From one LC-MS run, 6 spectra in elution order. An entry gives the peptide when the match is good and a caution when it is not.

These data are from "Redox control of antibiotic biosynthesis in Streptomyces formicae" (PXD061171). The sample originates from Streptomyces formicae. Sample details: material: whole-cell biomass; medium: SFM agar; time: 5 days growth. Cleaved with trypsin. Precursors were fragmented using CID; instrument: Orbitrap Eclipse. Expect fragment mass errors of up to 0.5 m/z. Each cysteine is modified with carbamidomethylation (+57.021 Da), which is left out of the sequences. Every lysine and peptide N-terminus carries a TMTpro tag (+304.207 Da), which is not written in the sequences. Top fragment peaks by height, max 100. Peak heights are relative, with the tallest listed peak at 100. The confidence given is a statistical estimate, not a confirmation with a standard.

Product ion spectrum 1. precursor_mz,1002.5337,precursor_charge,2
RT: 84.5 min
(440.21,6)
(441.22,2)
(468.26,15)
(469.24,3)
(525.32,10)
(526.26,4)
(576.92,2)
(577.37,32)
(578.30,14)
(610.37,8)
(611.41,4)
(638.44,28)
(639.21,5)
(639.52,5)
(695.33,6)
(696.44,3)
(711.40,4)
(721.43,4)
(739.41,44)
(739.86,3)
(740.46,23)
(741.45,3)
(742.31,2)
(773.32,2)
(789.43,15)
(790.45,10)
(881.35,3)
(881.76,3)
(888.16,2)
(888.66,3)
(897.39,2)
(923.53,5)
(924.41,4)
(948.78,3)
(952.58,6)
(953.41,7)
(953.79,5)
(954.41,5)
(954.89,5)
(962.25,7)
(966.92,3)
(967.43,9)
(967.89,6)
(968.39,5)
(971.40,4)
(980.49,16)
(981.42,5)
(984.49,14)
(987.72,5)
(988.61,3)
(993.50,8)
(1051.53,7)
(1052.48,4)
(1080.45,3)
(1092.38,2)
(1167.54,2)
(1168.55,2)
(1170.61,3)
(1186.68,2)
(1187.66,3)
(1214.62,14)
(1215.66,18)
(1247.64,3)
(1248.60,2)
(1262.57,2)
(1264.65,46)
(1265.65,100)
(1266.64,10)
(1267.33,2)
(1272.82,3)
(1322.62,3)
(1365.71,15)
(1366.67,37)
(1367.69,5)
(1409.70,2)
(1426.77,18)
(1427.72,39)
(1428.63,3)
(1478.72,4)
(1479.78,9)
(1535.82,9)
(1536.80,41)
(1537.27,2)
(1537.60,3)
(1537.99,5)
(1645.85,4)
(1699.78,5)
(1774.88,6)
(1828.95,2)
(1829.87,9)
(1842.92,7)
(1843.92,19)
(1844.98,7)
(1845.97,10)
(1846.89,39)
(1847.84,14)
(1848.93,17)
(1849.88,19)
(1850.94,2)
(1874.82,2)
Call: YGLTPSQYPDFAALR picked at isotope +1
Probability: 99%
Also possible: none found
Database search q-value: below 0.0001
From protein: DNA polymerase I (polA, A0A291Q672)
Protein positions: 190-204
Peak assignments: a1 = 440.21 | b1 = 468.26 | b1 M+1 = 469.24 | b2 = 525.32 | b2 M+1 = 526.26 | y5 = 577.37 | y5 M+1 = 578.30 | a3 = 610.37 | b3 = 638.44 | a4 = 711.40 | b4-H2O = 721.43 | b4 = 739.41 | y13^2+ = 739.86 | y7 = 789.43 | y7 M+1 = 790.45 | b6 = 923.53 | b6 M+1 = 924.41 | y8 = 952.58 | b7 = 1051.53 | b7 M+1 = 1052.48 | y10 = 1167.54 | a8 = 1186.68 | b8 = 1214.62 | y11-NH3 = 1247.64 | y11-NH3 M+1 = 1248.60 | y11 = 1264.65 | y12 = 1365.71 | b10-NH3 = 1409.70 | b10 = 1426.77 | y13 = 1478.72 | y14 = 1535.82 | b14 = 1828.95

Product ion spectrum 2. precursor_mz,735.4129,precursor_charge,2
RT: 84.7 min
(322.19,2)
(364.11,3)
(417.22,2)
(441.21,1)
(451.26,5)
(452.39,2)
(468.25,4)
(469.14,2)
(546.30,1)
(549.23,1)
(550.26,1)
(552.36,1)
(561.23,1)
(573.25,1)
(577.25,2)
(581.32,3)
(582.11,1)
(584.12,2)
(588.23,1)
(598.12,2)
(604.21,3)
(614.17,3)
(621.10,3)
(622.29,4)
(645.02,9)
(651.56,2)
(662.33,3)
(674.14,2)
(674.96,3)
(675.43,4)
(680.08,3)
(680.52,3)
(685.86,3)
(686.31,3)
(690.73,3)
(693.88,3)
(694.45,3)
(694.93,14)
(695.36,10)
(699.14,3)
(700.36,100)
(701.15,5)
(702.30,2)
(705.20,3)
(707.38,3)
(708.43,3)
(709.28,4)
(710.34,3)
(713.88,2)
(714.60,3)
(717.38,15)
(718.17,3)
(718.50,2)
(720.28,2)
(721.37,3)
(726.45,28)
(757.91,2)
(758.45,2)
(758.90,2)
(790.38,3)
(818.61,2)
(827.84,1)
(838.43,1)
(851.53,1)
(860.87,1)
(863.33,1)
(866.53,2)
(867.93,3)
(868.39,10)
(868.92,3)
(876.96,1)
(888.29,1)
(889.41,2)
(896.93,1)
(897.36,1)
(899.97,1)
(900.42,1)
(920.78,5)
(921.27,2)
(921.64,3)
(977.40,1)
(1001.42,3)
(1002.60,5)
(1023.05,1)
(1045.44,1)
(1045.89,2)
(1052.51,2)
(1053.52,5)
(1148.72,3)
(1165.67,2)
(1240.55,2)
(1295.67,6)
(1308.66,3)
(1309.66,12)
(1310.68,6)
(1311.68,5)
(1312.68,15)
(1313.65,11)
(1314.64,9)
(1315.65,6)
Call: YIVWGELER picked at isotope +1
Probability: 65%
Also possible: none found
Peak assignments: y3 = 417.22 | b1 = 468.25 | b2 = 581.32 | b3-H2O = 662.33 | b3 = 680.52 | y8 = 1001.42

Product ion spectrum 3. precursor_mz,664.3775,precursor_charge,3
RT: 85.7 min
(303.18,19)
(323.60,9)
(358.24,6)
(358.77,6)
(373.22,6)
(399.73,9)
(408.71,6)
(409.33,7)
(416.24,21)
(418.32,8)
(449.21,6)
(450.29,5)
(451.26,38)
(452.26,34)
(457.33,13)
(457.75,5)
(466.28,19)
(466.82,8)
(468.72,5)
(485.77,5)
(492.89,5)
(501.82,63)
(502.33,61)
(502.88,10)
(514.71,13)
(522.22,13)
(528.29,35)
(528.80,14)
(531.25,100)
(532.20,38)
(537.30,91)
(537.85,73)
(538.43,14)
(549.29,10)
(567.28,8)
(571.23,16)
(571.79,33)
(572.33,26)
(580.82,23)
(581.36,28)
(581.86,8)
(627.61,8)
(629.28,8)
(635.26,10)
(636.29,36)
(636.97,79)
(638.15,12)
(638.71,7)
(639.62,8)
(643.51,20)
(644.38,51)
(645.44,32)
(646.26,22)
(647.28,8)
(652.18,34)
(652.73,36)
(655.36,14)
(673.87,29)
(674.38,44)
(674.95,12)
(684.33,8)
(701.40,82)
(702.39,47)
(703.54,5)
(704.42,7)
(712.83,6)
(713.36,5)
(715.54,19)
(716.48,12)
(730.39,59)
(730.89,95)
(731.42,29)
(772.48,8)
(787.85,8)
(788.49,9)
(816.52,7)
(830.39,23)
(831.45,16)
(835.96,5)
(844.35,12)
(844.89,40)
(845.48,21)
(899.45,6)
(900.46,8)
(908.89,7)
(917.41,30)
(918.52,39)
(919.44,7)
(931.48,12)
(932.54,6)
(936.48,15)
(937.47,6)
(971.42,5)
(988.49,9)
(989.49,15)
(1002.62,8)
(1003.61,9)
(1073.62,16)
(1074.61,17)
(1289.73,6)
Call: ILLATDAASEGIDLQR picked at isotope +1
Probability: 99%
Also possible: none found
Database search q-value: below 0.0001
From protein: Helicase-like (KY5_6034, A0A291QHH6)
Protein positions: 607-622
Peak assignments: y2 = 303.18 | y3 = 416.24 | b1 = 418.32 | y9-H2O^2+ = 485.77 | b8-H2O^2+ = 528.29 | y4 = 531.25 | y4 M+1 = 532.20 | b8^2+ = 537.30 | b9-H2O^2+ = 571.79 | b9^2+ = 580.82 | y12-H2O^2+ = 629.28 | b10-H2O^2+ = 636.29 | b3 or y5 = 644.38 | y13^2+ or b11^2+ = 673.87 | y6-NH3 = 684.33 | y6 = 701.40 | y6 M+1 = 702.39 | b4 = 715.54 | y14^2+ or b12^2+ = 730.39 | b13^2+ = 787.85 | b5 = 816.52 | y7 = 830.39 | y7 M+1 = 831.45 | b14^2+ = 844.89 | y8 = 917.41 | b6 = 931.48 | b6 M+1 = 932.54 | y9-NH3 = 971.42 | y9 = 988.49 | b7 = 1002.62 | b8 = 1073.62 | b10 = 1289.73

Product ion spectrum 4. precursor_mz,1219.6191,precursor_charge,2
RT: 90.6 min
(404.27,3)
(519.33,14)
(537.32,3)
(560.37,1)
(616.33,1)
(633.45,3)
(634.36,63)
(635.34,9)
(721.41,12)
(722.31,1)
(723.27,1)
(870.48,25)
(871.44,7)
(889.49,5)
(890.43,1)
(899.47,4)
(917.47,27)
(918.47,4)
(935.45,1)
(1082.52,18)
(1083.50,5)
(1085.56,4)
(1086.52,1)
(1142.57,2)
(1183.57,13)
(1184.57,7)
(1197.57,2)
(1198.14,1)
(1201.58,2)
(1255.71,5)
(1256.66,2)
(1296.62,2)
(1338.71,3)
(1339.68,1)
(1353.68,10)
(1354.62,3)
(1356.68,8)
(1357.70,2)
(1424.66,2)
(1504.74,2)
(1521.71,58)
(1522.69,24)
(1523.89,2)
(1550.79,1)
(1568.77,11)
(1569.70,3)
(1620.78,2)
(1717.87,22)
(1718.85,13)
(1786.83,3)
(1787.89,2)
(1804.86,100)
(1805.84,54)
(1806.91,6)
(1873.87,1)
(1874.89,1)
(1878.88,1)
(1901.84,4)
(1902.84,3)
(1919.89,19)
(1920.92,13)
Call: VDN(deam)SPVPAGITPDFYAGWAR
Probability: 99%
Also possible: none found
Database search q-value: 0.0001
From protein: Flagellar hook-length control protein FliK (KY5_7610, A0A291QM47)
Protein positions: 80-99
Peak assignments: b1 = 404.27 | b2 = 519.33 | y5 = 560.37 | b3-H2O = 616.33 | b3 = 634.36 | b3 M+1 = 635.34 | b4 = 721.41 | b4 M+1 = 722.31 | y7 = 870.48 | y7 M+1 = 871.44 | a6 = 889.49 | b6-H2O = 899.47 | b6 = 917.47 | b6 M+1 = 918.47 | y9 = 1082.52 | y9 M+1 = 1083.50 | b8 = 1085.56 | b8 M+1 = 1086.52 | b9 = 1142.57 | y10 = 1183.57 | y10 M+1 = 1184.57 | b10 = 1255.71 | b10 M+1 = 1256.66 | b11-H2O = 1338.71 | y12 = 1353.68 | y12 M+1 = 1354.62 | b11 = 1356.68 | b11 M+1 = 1357.70 | y14 = 1521.71 | y14 M+1 = 1522.69 | b13-H2O = 1550.79 | b13 = 1568.77 | b13 M+1 = 1569.70 | y16 = 1717.87 | y16 M+1 = 1718.85 | y17-H2O = 1786.83 | y17 = 1804.86 | y17 M+1 = 1805.84 | y18-H2O = 1901.84 | y18 = 1919.89 | y18 M+1 = 1920.92

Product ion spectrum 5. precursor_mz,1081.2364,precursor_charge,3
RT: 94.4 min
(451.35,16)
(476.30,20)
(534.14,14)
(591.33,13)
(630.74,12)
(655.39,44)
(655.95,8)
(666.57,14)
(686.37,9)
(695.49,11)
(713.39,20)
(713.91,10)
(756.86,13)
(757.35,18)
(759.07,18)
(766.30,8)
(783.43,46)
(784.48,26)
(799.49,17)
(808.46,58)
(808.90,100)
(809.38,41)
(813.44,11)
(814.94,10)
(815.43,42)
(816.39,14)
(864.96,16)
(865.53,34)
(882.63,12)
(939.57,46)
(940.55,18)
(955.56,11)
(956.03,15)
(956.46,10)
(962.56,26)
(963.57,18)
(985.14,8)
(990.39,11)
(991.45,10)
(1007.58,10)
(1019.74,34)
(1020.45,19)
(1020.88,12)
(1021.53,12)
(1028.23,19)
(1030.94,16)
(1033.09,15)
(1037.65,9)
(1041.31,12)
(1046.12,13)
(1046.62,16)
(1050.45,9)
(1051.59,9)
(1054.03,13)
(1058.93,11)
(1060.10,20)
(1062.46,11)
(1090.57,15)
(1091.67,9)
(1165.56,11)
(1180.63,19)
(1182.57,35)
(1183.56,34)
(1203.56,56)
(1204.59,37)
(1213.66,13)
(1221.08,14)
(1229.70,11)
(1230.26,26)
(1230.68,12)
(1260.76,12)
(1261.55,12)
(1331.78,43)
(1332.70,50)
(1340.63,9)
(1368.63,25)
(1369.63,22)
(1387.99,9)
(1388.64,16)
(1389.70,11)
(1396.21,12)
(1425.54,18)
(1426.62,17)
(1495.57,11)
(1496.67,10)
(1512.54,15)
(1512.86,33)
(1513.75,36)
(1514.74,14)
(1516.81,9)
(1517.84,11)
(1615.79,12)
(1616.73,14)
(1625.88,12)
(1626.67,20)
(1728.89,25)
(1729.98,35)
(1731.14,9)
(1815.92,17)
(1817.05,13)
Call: GNPLEFQLGAGQVISGWDQGVQGM(ox)K picked at isotope +1
Probability: 65%
Also possible: GNPLEFQLGAGQVISGWDQ(deam)GVQGM(ox)K - 15%
Peak assignments (top candidate): y1 = 451.35 | b2 = 476.30 | y3 = 655.39 | b4 = 686.37 | y10^2+ = 713.39 | y11^2+ = 756.86 | b12^2+ = 759.07 | y4-NH3 = 766.30 | y4 = 783.43 | y4 M+1 = 784.48 | b13-H2O^2+ = 799.49 | b13^2+ = 808.90 | y12^2+ = 813.44 | b5 = 815.43 | b5 M+1 = 816.39 | b14^2+ = 864.96 | y5 = 882.63 | y6 = 939.57 | y6 M+1 = 940.55 | y15^2+ = 955.56 | b6 = 962.56 | b6 M+1 = 963.57 | y17^2+ = 1019.74 | b7 = 1090.57 | b7 M+1 = 1091.67 | y8-NH3 = 1165.56 | y8 = 1182.57 | b8 = 1203.56 | b8 M+1 = 1204.59 | y20^2+ = 1213.66 | b21^2+ = 1229.70 | b9 = 1260.76 | b10 = 1331.78 | y9 = 1368.63 | y9 M+1 = 1369.63 | y11 = 1512.86 | y11 M+1 = 1513.75 | b12 = 1516.81 | b13 = 1615.79 | b13 M+1 = 1616.73 | y12 = 1625.88 | b14 = 1728.89 | b15 = 1815.92 | b15 M+1 = 1817.05

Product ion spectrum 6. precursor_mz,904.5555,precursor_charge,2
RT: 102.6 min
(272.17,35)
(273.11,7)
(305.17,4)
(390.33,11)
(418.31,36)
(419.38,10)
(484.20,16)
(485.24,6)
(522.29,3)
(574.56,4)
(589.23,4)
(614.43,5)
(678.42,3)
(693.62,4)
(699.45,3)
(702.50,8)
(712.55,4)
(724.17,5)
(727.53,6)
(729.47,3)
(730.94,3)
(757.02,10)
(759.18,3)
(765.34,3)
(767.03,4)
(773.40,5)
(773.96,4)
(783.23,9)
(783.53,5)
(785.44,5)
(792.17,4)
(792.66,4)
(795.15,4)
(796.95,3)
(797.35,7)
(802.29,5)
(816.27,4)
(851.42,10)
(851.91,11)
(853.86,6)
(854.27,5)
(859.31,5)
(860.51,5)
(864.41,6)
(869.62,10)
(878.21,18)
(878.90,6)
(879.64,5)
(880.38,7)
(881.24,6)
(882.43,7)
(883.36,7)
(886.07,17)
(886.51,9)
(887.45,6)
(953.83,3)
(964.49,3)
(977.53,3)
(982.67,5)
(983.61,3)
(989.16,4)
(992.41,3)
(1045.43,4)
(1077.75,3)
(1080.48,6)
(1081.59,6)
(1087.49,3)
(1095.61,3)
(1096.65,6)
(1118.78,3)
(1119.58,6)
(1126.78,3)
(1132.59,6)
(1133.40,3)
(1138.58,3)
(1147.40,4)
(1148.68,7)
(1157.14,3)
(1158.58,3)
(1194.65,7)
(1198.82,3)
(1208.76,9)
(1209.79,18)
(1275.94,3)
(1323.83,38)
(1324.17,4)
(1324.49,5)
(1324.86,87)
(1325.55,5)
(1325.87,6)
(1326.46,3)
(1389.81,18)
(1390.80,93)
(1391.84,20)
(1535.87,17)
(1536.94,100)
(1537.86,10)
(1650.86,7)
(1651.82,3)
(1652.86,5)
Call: IPVIGVVLIDPDPR picked at isotope +1
Probability: 99%
Also possible: none found
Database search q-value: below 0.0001
From protein: Polysaccharide chain length determinant N-terminal domain-containing protein (KY5_0163c, A0A291Q0G5)
Protein positions: 441-454
Peak assignments: y2 = 272.17 | a1 = 390.33 | b1 = 418.31 | b1 M+1 = 419.38 | y4 = 484.20 | y4 M+1 = 485.24 | b3 = 614.43 | a4 = 699.45 | b4 = 727.53 | b7 = 982.67 | b7 M+1 = 983.61 | b8-H2O = 1077.75 | y10 = 1080.48 | b8 = 1095.61 | b9 = 1208.76 | b10 = 1323.83 | y13 = 1389.81 | b12 = 1535.87